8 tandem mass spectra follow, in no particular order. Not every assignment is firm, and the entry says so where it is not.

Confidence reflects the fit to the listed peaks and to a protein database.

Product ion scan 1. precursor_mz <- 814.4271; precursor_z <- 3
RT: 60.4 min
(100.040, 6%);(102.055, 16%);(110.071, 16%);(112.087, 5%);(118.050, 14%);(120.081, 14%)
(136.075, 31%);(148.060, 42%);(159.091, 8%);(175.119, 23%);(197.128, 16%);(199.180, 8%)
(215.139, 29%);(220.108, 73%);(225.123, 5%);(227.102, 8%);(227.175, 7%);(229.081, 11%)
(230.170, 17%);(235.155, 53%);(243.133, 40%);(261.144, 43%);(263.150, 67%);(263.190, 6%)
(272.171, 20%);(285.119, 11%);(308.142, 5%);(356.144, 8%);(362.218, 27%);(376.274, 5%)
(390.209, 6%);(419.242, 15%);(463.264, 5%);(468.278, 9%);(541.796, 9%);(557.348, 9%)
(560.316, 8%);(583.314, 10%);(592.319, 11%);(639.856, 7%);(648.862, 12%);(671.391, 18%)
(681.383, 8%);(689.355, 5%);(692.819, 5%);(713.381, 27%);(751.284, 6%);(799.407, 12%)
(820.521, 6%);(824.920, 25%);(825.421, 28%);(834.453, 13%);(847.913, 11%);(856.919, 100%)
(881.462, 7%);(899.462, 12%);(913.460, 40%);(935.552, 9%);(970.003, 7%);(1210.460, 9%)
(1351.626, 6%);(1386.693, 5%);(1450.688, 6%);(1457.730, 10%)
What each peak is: 148.060 y1 +E; 261.144 y2 +I; 541.796 b7++; 592.319 b8++ +T; 648.862 b9++ +L; 713.381 b10++ +E; 799.407 b12++ +GD; 856.919 b13++ +D; 913.460 b14++ +L; 970.003 b15++ +I; 243.133 y2-H2O; 583.314 b8-H2O++; 639.856 b9-H2O++; 847.913 b13-H2O++; 102.055 imm(E); 110.071 imm(H); 230.170 whole tag
Shortlist: {"[TMT6plex]-VHVTK[Acetyl]DMTLEGDDLILEIE": 0.80}

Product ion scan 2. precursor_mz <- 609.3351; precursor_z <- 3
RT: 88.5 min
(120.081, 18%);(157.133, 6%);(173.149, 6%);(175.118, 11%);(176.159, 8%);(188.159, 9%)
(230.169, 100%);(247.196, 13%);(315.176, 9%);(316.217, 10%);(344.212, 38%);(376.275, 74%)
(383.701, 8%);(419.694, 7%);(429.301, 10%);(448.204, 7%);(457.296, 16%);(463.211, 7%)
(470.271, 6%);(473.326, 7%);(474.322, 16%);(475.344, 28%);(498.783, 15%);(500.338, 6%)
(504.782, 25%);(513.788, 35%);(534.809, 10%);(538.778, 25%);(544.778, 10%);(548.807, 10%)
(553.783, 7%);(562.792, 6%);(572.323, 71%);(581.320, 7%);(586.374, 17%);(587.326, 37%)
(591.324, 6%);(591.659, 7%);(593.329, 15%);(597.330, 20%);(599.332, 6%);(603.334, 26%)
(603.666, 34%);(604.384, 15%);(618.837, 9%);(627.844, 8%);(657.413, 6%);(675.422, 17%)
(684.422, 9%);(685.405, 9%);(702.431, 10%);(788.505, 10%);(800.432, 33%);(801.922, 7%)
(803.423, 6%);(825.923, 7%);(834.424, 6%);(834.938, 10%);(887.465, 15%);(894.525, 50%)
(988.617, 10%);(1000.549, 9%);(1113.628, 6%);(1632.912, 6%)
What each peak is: 376.275 y1 +K[TMT6plex]; 475.344 y2 +V; 470.271 y6++; 513.788 y7++ +S; 627.844 y9++ +LD; 344.212 b1 +[TMT6plex]-N; 457.296 b2 +L; 572.323 b3 +D; 685.405 b4 +L; 800.432 b5 +D; 887.465 b6 +S; 1000.549 b7 +I; 1113.628 b8 +I; 504.782 y7-H2O++; 562.792 y8-NH3++; 618.837 y9-H2O++; 316.217 a1; 429.301 a2; 657.413 a4; 603.334 precursor-H2O+++; 603.666 precursor-NH3+++; 230.169 whole tag
Shortlist: {"[TMT6plex]-NLDLDSIIAEVK[TMT6plex] and a calcium ion in place of two protons (+37.947 Da), position not fixed by the fragments": 0.90}

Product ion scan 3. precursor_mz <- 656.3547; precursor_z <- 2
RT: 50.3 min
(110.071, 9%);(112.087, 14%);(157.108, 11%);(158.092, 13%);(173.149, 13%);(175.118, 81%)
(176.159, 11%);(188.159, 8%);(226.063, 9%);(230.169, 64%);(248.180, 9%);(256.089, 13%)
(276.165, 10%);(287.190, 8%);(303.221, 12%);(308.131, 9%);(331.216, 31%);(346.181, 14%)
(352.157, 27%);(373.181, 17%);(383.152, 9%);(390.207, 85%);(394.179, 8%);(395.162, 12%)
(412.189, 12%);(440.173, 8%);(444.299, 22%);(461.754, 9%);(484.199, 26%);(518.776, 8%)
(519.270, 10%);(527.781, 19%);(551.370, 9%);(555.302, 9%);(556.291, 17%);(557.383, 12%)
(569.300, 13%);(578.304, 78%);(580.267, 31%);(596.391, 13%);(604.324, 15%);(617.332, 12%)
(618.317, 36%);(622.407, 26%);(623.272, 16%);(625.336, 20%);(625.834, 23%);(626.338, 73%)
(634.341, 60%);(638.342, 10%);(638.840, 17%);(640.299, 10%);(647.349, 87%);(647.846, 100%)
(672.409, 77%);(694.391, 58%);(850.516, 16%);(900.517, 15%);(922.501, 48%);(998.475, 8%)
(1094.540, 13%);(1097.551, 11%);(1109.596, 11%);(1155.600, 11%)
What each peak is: 175.118 y1 +R; 276.165 y2 +T; 390.207 y3 +N; 618.317 y5 +ID; 331.216 b1 +[TMT6plex]-T; 444.299 b2 +L; 557.383 b3 +L; 694.391 b4 +D[Cation:Na]; 922.501 b6 +ID; 157.108 y1-H2O; 158.092 y1-NH3; 373.181 y3-NH3; 303.221 a1; 647.349 precursor-H2O++; 647.846 precursor-NH3++; 112.087 imm(R-NH3); 230.169 whole tag
Shortlist: {"[TMT6plex]-TLLDIDNTR with a sodium ion in place of a proton (+21.982 Da) (unlocalised)": 0.90}

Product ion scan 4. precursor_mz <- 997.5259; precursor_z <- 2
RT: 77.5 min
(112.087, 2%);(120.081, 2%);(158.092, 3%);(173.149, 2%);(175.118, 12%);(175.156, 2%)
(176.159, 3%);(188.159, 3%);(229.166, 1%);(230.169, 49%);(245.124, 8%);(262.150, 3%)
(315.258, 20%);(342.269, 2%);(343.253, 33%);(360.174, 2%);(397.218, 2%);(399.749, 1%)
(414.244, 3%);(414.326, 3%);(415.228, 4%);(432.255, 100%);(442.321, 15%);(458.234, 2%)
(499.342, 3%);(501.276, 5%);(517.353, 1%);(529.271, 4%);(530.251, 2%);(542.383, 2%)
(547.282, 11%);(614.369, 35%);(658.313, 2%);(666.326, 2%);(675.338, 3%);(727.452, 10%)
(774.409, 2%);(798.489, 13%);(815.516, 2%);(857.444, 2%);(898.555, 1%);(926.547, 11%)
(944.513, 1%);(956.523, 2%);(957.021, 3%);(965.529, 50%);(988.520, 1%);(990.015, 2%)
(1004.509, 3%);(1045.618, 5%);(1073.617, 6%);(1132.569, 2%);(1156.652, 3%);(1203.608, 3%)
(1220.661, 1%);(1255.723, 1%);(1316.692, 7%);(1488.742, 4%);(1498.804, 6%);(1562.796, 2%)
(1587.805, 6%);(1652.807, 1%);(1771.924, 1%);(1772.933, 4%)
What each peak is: 175.118 y1 +R; 262.150 y2 +S; 432.255 y4 +GL; 547.282 y5 +N[Deamidated]; 675.338 y6 +Q; 774.409 y7 +V; 343.253 b1 +[TMT6plex]-I; 442.321 b2 +V; 499.342 b3 +G; 614.369 b4 +D; 727.452 b5 +L; 798.489 b6 +A; 926.547 b7 +Q; 1073.617 b8 +F; 1220.661 b9 +M[Oxidation]; 1562.796 b12 +VQN[Deamidated]; 158.092 y1-NH3; 245.124 y2-NH3; 414.244 y4-H2O; 415.228 y4-NH3; 529.271 y5-H2O; 530.251 y5-NH3; 658.313 y6-NH3; 857.444 y8-CH4SO; 1004.509 y9-CH4SO; 1132.569 y10-CH4SO; 1203.608 y11-CH4SO; 1316.692 y12-CH4SO; 1488.742 y14-CH4SO; 1587.805 y15-CH4SO; 1156.652 b9-CH4SO; 1255.723 b10-CH4SO; 1498.804 b12-CH4SO; 315.258 a1; 414.326 a2; 898.555 a7; 1045.618 a8; 965.529 precursor-CH4SO++; 988.520 precursor-H2O++; 112.087 imm(R-NH3); 120.081 imm(F); 230.169 whole tag
Shortlist: {"[TMT6plex]-IVGDLAQFM[Oxidation]VQN[Deamidated]GLSR": 0.99}

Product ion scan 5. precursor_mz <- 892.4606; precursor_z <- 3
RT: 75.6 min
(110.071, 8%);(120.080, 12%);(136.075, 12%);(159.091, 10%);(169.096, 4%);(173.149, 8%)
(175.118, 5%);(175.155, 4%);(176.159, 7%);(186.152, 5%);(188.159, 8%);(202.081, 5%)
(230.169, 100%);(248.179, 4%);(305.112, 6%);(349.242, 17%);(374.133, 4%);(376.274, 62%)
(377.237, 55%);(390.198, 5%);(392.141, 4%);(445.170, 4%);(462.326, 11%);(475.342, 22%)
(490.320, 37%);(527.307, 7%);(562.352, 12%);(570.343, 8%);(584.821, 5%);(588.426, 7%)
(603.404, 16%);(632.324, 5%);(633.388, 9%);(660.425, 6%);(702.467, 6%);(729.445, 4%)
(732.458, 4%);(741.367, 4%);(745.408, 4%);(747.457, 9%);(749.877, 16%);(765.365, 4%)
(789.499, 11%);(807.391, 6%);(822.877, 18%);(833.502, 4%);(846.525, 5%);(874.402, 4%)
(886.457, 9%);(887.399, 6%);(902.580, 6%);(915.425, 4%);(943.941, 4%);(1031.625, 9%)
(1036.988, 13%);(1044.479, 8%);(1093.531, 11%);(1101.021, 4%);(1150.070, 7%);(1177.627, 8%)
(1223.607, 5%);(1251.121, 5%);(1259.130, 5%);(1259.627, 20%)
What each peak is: 376.274 y1 +K[TMT6plex]; 475.342 y2 +V; 588.426 y3 +L; 702.467 y4 +N; 789.499 y5 +S; 902.580 y6 +I; 527.307 y7++ +E[Cation:Na]; 584.821 y8++ +D; 749.877 y11++ +NSE; 807.391 y12++ +D; 915.425 y14++ +SE; 1036.988 y17++ +GSV; 1093.531 y18++ +I; 1150.070 y19++ +I; 377.237 b1 +[TMT6plex]-F; 490.320 b2 +I; 603.404 b3 +I; 660.425 b4 +G; 747.457 b5 +S; 846.525 b6 +V; 1177.627 b9 +SED; 741.367 y11-NH3++; 729.445 b5-H2O; 349.242 a1; 462.326 a2; 886.457 precursor-H2O+++; 202.081 int(NS); 120.080 imm(F); 230.169 whole tag
Shortlist: {"[TMT6plex]-FIIGSVSEDNSEDEISNLVK[TMT6plex] with a sodium ion in place of a proton (+21.982 Da); the site is not settled": 0.90}

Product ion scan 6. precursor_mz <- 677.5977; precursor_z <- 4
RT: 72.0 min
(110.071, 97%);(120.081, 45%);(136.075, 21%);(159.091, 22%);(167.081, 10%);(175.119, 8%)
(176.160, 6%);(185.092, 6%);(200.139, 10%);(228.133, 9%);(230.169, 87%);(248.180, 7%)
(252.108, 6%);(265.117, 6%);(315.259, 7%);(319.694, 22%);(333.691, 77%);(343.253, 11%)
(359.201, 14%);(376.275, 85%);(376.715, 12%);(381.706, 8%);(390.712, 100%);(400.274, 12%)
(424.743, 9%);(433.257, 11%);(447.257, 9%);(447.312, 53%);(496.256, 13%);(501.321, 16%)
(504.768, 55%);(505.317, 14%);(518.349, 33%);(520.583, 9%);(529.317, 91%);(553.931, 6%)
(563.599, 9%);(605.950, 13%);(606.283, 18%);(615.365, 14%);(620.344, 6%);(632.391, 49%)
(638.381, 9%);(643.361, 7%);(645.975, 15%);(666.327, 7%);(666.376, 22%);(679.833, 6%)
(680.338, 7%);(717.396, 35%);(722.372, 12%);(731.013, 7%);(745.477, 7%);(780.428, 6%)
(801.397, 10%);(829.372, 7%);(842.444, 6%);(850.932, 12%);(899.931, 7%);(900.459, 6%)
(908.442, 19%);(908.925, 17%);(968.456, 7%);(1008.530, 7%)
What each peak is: 376.275 y1 +K[TMT6plex]; 447.312 y2 +A; 518.349 y3 +A; 632.391 y4 +N; 745.477 y5 +I; 343.253 b1 +[TMT6plex]-L; 400.274 b2 +G; 529.317 b3 +E; 666.376 b4 +H; 333.691 b4++; 390.712 b5++ +N; 447.257 b6++ +I; 1008.530 b7 +D; 504.768 b7++; 615.365 y4-NH3; 381.706 b5-H2O++; 496.256 b7-NH3++; 315.259 a1; 501.321 a3; 638.381 a4; 200.139 int(NI-CO); 228.133 int(NI); 252.108 int(HN); 110.071 imm(H); 120.081 imm(F); 230.169 whole tag
Shortlist: {"[TMT6plex]-LGEHNIDVLEGNEQFINAAK[TMT6plex] with a potassium ion in place of a proton (+37.956 Da) (unlocalised)": 0.90}

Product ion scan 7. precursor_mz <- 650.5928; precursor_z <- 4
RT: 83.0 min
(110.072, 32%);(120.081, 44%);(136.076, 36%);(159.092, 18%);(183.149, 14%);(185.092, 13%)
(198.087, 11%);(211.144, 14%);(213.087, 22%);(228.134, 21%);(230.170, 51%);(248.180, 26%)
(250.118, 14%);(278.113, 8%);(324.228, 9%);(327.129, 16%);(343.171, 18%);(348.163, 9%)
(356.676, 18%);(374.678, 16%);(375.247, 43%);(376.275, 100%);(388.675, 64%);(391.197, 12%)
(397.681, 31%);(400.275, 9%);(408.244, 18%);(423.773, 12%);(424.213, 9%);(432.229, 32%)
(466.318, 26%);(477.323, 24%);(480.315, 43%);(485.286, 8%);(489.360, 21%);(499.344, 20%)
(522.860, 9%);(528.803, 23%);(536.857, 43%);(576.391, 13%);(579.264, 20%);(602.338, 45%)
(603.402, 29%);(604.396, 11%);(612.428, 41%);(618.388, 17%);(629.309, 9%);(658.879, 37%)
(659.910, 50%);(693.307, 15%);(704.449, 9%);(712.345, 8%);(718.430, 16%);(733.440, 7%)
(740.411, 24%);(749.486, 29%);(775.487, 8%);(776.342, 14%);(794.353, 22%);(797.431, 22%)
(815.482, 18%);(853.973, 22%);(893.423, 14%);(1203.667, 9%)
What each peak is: 376.275 y1 +K[TMT6plex]; 477.323 y2 +T; 576.391 y3 +V; 704.449 y4 +Q; 775.487 y5 +A; 485.286 y6++ +H[Carbamidomethyl]; 528.803 y7++ +S; 1203.667 y8 +F; 602.338 y8++; 658.879 y9++ +I; 740.411 y10++ +Y; 797.431 y11++ +N; 853.973 y12++ +L; 432.229 b2 +[TMT6plex]-SD; 579.264 b3 +M[Oxidation]; 693.307 b4 +N; 794.353 b5 +T; 893.423 b6 +V; 629.309 b4-CH4SO; 776.342 b5-H2O; 391.197 int(LNY); 110.072 imm(H); 120.081 imm(F); 136.076 imm(Y); 230.170 whole tag
Shortlist: {"[TMT6plex]-SDM[Oxidation]NTVLNYIFSH[Carbamidomethyl]AQVTK[TMT6plex]": 0.90}

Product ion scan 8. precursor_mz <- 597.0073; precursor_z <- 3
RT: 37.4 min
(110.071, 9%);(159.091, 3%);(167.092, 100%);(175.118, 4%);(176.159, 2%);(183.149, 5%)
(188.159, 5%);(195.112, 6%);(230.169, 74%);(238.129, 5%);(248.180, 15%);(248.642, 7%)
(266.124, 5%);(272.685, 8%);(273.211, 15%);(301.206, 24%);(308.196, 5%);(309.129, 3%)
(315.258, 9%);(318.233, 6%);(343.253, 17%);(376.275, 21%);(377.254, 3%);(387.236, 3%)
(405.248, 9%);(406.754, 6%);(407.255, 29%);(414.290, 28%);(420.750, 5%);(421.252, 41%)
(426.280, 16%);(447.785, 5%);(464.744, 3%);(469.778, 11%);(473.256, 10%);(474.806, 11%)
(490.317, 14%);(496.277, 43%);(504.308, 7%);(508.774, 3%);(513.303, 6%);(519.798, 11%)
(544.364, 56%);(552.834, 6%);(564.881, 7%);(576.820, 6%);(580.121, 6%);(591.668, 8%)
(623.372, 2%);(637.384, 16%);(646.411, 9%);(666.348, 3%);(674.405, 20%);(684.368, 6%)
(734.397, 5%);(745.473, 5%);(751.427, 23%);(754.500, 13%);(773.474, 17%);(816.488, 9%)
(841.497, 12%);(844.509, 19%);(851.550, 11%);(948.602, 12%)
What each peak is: 376.275 y1 +K[TMT6plex]; 490.317 y2 +N; 637.384 y3 +F; 751.427 y4 +N; 473.256 y5++ +H[Carbamidomethyl]; 508.774 y6++ +A; 343.253 b1 +[TMT6plex]-I; 414.290 b2 +A; 674.405 b4 +PY; 773.474 b5 +V; 844.509 b6 +A; 519.798 b7++ +H[Carbamidomethyl]; 576.820 b8++ +N; 734.397 y4-NH3; 464.744 y5-NH3++; 315.258 a1; 646.411 a4; 745.473 a5; 110.071 imm(H); 230.169 whole tag
Shortlist: {"[TMT6plex]-IAPYVAH[Carbamidomethyl]NFNK[TMT6plex]": 0.90}

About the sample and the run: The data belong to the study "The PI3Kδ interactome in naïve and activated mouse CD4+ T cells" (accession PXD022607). The sample originates from Mus musculus. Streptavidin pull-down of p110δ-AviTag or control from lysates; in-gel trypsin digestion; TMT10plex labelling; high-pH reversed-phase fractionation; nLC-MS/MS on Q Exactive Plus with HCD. Recorded for this sample: material: CD4+ T cell blasts; extract: streptavidin affinity purification; mixed: p110δ-AviTag vs control pull-down, unstimulated vs TCR-stimulated. The enzyme used for digestion was trypsin. Fragmentation: HCD; instrument: Q Exactive Plus.